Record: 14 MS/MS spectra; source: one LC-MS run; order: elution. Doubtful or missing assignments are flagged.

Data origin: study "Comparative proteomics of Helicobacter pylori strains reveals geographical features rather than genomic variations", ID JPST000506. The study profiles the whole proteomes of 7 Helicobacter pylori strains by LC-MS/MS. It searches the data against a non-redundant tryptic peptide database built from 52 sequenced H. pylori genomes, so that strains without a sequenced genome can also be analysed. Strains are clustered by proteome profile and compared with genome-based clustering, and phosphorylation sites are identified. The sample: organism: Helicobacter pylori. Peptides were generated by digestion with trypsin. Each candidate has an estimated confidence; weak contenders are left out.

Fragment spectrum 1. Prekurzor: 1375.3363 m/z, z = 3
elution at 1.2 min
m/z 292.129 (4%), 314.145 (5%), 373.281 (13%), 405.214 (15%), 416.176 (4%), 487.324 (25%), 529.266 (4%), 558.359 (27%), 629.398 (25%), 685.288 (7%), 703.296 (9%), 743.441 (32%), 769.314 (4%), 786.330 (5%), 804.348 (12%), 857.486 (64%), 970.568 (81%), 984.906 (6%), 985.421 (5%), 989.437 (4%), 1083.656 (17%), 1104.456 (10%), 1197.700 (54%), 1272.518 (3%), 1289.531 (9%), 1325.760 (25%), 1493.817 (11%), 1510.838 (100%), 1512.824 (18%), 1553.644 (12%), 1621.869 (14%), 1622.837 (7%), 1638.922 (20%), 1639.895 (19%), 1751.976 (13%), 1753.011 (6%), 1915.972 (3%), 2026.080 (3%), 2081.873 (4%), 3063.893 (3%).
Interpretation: NGTSGASGATGQN(+0.98)GQTYSEQAIQYLQGQQNILNNAANLLK (prob. 0.98)
Protein: Outer membrane porin and adhesin HopC putative signal peptide (NCTC13094_01042, A0A377RUY5)
Peak annotations:
* 292.13 = int QY
* 314.15 = int QGQ
* 373.28 = y3+
* 405.21 = int IQY
* 416.18 = int SEQA
* 487.32 = y4+
* 558.36 = y5+
* 629.40 = y6+
* 685.29 = b9-H2O+
* 703.30 = b9+
* 743.44 = y7+
* 786.33 = b10-H2O+
* 804.35 = b10+
* 857.49 = y8+
* 970.57 = y9+
* 989.44 = b12+
* 1083.66 = y10+
* 1104.46 = b13+
* 1197.70 = y11+
* 1272.52 = b15-NH3+
* 1289.53 = b15+
* 1325.76 = y12+
* 1493.82 = y14-NH3+
* 1510.84 = y14+
* 1553.64 = b17+
* 1621.87 = y15-NH3+
* 1751.98 = y16+
* 2026.08 = y18-NH3+
* 2081.87 = b22+

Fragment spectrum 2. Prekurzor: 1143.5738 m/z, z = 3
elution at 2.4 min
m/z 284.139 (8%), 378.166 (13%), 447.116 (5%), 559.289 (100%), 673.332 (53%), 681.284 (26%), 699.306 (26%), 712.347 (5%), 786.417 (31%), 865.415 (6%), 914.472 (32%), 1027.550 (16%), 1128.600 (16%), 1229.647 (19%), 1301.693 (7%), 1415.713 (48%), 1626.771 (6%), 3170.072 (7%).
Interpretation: VDYYGTPTALNQVGSVM(+15.99)SLDATTLQINPWEK as its M+1 isotope (prob. 0.80) or VDYYGTPTALN(+0.98)QVGSVM(+15.99)SLDATTLQINPWEK (prob. 0.10) or something else (prob. 0.10)
Protein: Ribosome-recycling factor (frr, A0A1V3AZD3)
Peak annotations for the leading candidate:
* 284.14 = int PW
* 378.17 = b3+
* 559.29 = y4+
* 673.33 = y5+
* 681.28 = b6-H2O+
* 699.31 = b6+
* 786.42 = y6+
* 914.47 = y7+
* 1027.55 = y8+
* 1128.60 = y9+
* 1229.65 = y10+
* 1415.71 = y12+

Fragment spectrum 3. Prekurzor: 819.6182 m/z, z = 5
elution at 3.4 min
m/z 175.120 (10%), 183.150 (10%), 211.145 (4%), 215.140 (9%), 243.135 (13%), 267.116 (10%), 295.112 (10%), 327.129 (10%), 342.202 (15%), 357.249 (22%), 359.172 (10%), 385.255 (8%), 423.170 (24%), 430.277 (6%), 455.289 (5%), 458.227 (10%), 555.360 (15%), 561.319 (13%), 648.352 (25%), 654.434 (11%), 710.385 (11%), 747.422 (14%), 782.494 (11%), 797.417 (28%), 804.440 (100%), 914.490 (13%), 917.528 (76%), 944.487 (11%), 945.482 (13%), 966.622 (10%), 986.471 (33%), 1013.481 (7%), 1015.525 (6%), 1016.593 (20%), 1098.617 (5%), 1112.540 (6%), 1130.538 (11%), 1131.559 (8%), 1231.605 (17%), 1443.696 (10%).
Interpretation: M(+15.99)FQPLLDAYTDSTHLDETTHKPPINIALANWWPLK as its M+1 isotope (prob. 0.30) or M(+15.99)FQPLLDAYTDSTHLDETTHKPPLNIALANWWPLK as its M+1 isotope (prob. 0.30) or something else (prob. 0.40)
Peak annotations for the leading candidate:
* 267.12 = a2+
* 295.11 = b2+
* 357.25 = y3+
* 359.17 = b3-CH4SO+
* 423.17 = b3+
* 797.42 = b7-CH4SO+
* 914.49 = y7+
* 1098.62 = y9+

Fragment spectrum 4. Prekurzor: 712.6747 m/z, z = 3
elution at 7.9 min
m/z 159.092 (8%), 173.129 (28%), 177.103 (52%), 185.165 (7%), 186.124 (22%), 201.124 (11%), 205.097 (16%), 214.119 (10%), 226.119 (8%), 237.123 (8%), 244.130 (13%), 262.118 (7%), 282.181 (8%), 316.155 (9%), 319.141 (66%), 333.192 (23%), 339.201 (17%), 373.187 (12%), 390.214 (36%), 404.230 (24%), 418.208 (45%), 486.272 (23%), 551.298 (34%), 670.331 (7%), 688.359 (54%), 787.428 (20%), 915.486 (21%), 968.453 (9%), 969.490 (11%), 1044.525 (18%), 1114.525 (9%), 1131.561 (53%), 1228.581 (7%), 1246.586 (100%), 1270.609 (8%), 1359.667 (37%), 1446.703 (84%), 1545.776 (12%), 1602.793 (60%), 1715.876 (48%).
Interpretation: VIYLAGGC(+57.02)FWGLEAYMER as its M+1 isotope (prob. 0.55) or AYEGLSESYRYGLGAEKDK (prob. 0.05) or something else (prob. 0.40)
Peak annotations for the leading candidate:
* 159.09 = imm W
* 185.17 = a2+
* 968.45 = y8+

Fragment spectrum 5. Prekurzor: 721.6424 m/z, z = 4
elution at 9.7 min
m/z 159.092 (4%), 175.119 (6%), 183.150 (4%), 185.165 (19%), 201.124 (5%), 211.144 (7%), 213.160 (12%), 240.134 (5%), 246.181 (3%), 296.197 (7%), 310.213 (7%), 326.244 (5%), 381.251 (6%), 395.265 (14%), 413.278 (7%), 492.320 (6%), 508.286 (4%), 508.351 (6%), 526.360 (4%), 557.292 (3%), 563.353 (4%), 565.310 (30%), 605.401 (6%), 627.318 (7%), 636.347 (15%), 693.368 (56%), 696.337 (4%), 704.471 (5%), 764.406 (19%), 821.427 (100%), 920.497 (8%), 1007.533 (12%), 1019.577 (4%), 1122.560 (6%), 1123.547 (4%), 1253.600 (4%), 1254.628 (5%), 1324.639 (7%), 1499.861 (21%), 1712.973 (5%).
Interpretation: LVLSLPLVAM(+15.99)DSVGAGAGSFVRIDPHSR as its M+3 isotope (prob. 0.55) or something else (prob. 0.45)
Peak annotations:
* 175.12 = y1+
* 185.17 = a2+
* 213.16 = b2+
* 326.24 = b3+
* 395.27 = b4-H2O+
* 413.28 = b4+
* 508.35 = b5-H2O+
* 526.36 = b5+
* 605.40 = b6-H2O+
* 627.32 = y11-NH3++

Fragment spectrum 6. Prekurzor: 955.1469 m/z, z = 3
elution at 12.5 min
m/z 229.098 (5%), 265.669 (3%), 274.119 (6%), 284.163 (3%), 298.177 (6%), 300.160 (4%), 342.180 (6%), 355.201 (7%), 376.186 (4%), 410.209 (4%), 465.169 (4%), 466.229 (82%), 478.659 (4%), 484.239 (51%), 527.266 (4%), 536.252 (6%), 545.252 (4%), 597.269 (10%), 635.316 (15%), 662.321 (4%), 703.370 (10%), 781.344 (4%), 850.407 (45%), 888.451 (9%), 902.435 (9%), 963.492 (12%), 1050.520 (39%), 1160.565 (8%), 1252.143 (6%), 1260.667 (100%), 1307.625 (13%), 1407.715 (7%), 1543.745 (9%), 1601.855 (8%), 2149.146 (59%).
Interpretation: GFSVYFPNSVYPMLPLSLSQGAC(+57.02)SLK as its M+1 isotope (prob. 0.60) or something else (prob. 0.40)
Peak annotations:
* 229.10 = int PM
* 274.12 = b3-H2O+
* 298.18 = int PLS
* 410.21 = int VYF
* 536.25 = b5-H2O+
* 635.32 = y6+
* 850.41 = y8+
* 963.49 = y9+
* 1050.52 = y10+
* 1260.67 = y12+
* 1601.86 = y15+

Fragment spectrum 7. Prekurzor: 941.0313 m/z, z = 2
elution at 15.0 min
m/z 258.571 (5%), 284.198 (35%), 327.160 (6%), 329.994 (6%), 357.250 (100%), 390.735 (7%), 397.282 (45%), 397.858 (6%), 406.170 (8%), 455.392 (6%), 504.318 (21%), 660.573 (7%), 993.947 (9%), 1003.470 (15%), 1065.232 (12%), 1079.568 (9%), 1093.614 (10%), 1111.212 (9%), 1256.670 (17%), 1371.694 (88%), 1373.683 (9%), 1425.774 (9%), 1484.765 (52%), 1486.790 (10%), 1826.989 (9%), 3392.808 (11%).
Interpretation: GLILLDYNQSFLFPLK (prob. 0.90)
Protein: Tol-Pal system protein TolB (tolB, O25751)
Peak annotations:
* 284.20 = b3+
* 357.25 = y3+
* 397.28 = b4+
* 406.17 = int YNQ
* 504.32 = y4+
* 1093.61 = y9+
* 1256.67 = y10+
* 1371.69 = y11+
* 1484.77 = y12+

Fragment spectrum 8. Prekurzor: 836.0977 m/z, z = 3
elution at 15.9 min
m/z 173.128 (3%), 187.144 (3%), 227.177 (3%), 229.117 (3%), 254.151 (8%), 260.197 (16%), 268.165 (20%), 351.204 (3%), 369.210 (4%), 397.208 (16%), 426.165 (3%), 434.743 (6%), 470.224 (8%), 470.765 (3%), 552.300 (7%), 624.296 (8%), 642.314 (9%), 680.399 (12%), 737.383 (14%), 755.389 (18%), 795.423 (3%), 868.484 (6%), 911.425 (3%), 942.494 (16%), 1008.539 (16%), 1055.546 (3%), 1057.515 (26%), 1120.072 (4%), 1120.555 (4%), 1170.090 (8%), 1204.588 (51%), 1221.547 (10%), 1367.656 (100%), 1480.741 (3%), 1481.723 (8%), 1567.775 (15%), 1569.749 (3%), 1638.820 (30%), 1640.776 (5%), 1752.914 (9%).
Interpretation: PAVESGTIIASIYFDFDKYEIK (prob. 0.99)
Peak annotations:
* 227.18 = int II
* 229.12 = int VE
* 260.20 = y2+
* 268.17 = b3+
* 397.21 = b4+
* 426.17 = int YFD
* 552.30 = y4+
* 624.30 = b7-H2O+
* 642.31 = b7+
* 680.40 = y5+
* 737.38 = b8-H2O+
* 755.39 = b8+
* 795.42 = y6+
* 868.48 = b9+
* 942.49 = y7+
* 1008.54 = b11-H2O+
* 1055.55 = y18++
* 1057.52 = y8+
* 1120.07 = y19++
* 1204.59 = y9+
* 1367.66 = y10+
* 1480.74 = y11+
* 1567.78 = y12+
* 1638.82 = y13+

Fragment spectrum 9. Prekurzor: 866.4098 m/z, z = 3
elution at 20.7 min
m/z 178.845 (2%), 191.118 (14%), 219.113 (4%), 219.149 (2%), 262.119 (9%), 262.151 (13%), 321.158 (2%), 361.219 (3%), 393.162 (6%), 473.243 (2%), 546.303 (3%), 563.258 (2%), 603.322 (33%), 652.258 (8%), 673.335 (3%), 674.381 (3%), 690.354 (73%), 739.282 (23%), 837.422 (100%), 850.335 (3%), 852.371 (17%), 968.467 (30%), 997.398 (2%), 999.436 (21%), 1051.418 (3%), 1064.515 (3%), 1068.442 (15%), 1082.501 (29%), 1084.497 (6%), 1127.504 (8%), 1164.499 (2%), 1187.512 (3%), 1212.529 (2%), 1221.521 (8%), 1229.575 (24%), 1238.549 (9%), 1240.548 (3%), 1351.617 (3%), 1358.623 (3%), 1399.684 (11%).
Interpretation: AFFDSNSNNALGLFNM(+15.99)FSGNAVSR as its M+1 isotope (prob. 0.90)
Protein: Protein translocase subunit SecY (secY, O25879)
Peak annotations:
* 191.12 = a2+
* 219.11 = b2+
* 262.12 = int FN
* 262.15 = y2+
* 361.22 = y3+
* 546.30 = y5+
* 603.32 = y6+
* 673.34 = y7-NH3+
* 690.35 = y7+
* 837.42 = y8+
* 997.40 = b9+
* 1051.42 = b10-NH3+
* 1068.44 = b10+
* 1164.50 = b11-NH3+
* 1221.52 = b12-NH3+
* 1238.55 = b12+
* 1351.62 = b13+

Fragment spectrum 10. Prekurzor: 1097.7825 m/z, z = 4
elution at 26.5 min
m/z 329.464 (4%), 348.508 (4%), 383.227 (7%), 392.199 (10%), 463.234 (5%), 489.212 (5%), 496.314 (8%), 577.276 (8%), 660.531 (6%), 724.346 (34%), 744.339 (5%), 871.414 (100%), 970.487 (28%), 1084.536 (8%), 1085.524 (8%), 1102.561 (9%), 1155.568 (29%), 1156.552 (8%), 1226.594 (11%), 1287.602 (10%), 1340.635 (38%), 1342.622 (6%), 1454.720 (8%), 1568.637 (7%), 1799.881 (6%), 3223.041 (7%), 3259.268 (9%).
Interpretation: ILSTIGSQTNYGTNTNFPNM(+15.99)QQQLTYLNAANVFFNAMNK as its M+3 isotope (prob. 0.80) or something else (prob. 0.20)
Peak annotations:
* 392.20 = y3+
* 463.23 = y4+
* 577.28 = y5+
* 724.35 = y6+
* 871.41 = y7+
* 970.49 = y8+
* 1084.54 = y9+
* 1155.57 = y10+
* 1226.59 = y11+
* 1340.64 = y12+

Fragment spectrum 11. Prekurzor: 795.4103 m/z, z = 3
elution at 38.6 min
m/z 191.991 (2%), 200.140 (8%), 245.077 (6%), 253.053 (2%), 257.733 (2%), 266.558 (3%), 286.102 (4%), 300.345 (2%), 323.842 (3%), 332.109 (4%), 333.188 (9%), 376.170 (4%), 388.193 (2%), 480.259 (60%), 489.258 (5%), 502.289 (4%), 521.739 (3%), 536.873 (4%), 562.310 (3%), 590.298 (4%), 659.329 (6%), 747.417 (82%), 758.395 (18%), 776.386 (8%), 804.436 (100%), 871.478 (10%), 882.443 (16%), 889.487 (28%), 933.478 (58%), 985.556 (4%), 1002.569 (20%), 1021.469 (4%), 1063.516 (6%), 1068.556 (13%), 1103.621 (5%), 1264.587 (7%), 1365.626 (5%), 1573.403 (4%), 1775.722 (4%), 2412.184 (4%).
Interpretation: TPFMLSILLTSDEEGPGIFGTR as its M+3 isotope (prob. 0.90)
Peak annotations:
* 245.08 = int DE
* 332.11 = int SDE
* 333.19 = y3+
* 376.17 = int PFM
* 480.26 = y4+
* 590.30 = b5+
* 659.33 = b6-H2O+
* 747.42 = y7+
* 804.44 = y8+
* 933.48 = y9+
* 1264.59 = y12+
* 1365.63 = y13+

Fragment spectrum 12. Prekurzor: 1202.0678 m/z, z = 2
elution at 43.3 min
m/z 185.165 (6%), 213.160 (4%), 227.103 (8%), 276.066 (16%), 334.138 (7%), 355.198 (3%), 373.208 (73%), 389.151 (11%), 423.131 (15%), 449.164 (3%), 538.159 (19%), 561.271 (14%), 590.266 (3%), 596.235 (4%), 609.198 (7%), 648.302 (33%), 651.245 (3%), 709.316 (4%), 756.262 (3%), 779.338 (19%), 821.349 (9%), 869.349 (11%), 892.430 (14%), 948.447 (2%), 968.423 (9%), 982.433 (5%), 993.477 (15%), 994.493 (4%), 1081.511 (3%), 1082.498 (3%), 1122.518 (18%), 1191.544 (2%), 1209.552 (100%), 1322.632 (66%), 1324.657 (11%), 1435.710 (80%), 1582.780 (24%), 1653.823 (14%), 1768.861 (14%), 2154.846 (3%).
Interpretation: VLC(+57.02)DFDAFLLSETLMSGMPEK (prob. 0.75) or something else (prob. 0.25)
Peak annotations:
* 185.17 = a2+
* 213.16 = b2+
* 227.10 = int PE
* 276.07 = int C(+57.02)D
* 334.14 = int FDA
* 355.20 = y3-H2O+
* 373.21 = y3+
* 389.15 = int LC(+57.02)D
* 423.13 = int C(+57.02)DF
* 449.16 = int DFDA
* 538.16 = int C(+57.02)DFD
* 561.27 = y5+
* 648.30 = y6+
* 779.34 = y7+
* 821.35 = b7+
* 892.43 = y8+
* 968.42 = b8+
* 993.48 = y9+
* 1081.51 = b9+
* 1122.52 = y10+
* 1191.54 = y11-H2O+
* 1209.55 = y11+
* 1322.63 = y12+
* 1435.71 = y13+
* 1582.78 = y14+
* 1653.82 = y15+
* 1768.86 = y16+

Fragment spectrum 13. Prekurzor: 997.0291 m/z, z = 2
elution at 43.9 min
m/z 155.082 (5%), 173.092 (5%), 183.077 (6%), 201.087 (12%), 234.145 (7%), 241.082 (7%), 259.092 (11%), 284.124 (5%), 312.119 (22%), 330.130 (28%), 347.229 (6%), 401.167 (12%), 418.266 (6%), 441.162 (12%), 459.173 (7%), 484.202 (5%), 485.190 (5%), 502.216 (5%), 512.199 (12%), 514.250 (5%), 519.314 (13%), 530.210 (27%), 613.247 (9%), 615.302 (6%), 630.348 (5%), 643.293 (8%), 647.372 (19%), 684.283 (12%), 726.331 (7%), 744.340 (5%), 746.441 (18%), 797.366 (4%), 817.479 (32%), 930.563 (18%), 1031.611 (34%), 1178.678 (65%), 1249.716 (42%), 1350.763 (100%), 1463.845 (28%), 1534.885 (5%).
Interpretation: unassigned

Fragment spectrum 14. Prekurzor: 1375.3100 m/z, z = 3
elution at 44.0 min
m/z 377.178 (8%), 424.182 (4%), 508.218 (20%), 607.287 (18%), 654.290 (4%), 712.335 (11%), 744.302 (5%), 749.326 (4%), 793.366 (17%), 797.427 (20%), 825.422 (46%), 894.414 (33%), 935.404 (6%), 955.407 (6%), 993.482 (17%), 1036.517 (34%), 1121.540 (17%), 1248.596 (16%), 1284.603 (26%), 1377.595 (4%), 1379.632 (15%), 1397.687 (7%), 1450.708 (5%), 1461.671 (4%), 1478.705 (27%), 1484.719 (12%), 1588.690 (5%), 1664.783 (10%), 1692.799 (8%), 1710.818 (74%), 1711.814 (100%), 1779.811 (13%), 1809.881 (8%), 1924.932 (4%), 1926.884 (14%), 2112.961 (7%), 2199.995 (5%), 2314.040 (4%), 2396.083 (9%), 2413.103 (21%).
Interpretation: RDPQTNLPNPDMVWDFWSNVPESLYQVTWVMSDR as its M+1 isotope (prob. 0.99)
Protein: Catalase (katA, Q9ZKX5)
Peak annotations:
* 377.18 = y3+
* 424.18 = int PNPD
* 508.22 = y4+
* 607.29 = y5+
* 654.29 = int PNPDMV
* 712.34 = b6+
* 744.30 = int PDMVWD
* 793.37 = y6+
* 797.43 = a7+
* 825.42 = b7+
* 894.41 = y7+
* 993.48 = y8+
* 1036.52 = b9+
* 1121.54 = y9+
* 1248.60 = b11+
* 1284.60 = y10+
* 1379.63 = b12+
* 1397.69 = y11+
* 1450.71 = a13+
* 1461.67 = b13-NH3+
* 1478.71 = b13+
* 1484.72 = y12+
* 1664.78 = b14+
* 1692.80 = y14-H2O+
* 1710.82 = y14+
* 1711.81 = y14+ 13C
* 1779.81 = b15+
* 1809.88 = y15+
* 1926.88 = b16+
* 2112.96 = b17+
* 2200.00 = b18+
* 2314.04 = b19+
* 2396.08 = b20-NH3+
* 2413.10 = b20+